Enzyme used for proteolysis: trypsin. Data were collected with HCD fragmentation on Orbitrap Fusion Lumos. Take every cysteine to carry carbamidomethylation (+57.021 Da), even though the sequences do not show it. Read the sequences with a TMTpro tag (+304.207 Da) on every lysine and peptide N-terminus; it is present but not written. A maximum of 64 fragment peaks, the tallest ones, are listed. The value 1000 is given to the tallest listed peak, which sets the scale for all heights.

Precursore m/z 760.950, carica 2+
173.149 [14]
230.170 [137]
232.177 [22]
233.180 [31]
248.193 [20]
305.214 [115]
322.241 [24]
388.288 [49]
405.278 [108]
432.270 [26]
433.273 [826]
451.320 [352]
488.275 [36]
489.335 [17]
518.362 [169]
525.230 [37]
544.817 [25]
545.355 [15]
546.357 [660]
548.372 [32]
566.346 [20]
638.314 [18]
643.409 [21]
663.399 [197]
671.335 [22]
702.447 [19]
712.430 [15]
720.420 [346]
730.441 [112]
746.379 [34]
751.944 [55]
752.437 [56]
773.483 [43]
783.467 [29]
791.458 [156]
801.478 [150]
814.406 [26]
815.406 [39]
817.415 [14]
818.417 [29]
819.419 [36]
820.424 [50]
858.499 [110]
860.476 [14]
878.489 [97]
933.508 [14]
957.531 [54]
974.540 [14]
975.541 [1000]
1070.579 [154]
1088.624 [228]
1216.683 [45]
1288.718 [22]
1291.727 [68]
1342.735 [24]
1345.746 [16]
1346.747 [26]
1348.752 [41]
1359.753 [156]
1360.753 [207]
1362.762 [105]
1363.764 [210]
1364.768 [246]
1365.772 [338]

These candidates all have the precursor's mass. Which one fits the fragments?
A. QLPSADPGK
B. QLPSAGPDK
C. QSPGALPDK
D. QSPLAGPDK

B, sequence QLPSAGPDK. How many b and y ions match? 14 for A, 17 for B, 8 for C and 12 for D.

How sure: very strong
Ions assigned:
451.320 y1 +K
566.346 y2 +D
663.399 y3 +P
720.420 y4 +G
791.458 y5 +A
878.489 y6 +S
975.541 y7 +P
488.275 y7²⁺
1088.624 y8 +L
544.817 y8²⁺
433.273 b1 +Q
546.357 b2 +L
643.409 b3 +P
730.441 b4 +S
801.478 b5 +A
858.499 b6 +G
1070.579 b8 +PD
860.476 y6-H2O
957.531 y7-H2O
712.430 b4-H2O
783.467 b5-H2O
405.278 a1
518.362 a2
702.447 a4
773.483 a5
751.944 precursor-H2O²⁺
752.437 precursor-NH3²⁺
525.230 PSAGPD internal
305.214 whole tag